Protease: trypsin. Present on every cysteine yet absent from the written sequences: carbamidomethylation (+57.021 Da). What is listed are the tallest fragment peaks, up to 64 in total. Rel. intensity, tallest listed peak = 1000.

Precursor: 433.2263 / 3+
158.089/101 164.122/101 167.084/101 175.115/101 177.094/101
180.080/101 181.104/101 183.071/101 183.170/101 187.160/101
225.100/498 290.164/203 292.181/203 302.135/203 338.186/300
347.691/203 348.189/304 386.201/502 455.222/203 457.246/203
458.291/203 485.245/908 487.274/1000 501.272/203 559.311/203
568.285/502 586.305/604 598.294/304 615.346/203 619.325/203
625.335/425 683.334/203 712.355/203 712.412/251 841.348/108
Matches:
1. HSIFTPQTNPR - almost certain
Modifications: none
Formula: C57H88N18O17
Monoisotopic mass: 1296.6575 Da
Intensity explained: 63%
Backbone bonds with an ion: 8 of 10
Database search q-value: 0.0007
Order not fixed by the main ion series: H1-S2, N9-P10
What each peak is: 175.115 is y1 | 386.201 is y3 | 487.274 is y4 | 712.355 is y6 | 225.100 is b2 | 338.186 is b3 | 485.245 is b4 | 586.305 is b5 | 683.334 is b6 | 158.089 is y1-NH3 | 598.294 is y5-NH3 | 347.691 is y6-H2O++ | 348.189 is y6-NH3++ | 568.285 is b5-H2O | 457.246 is a4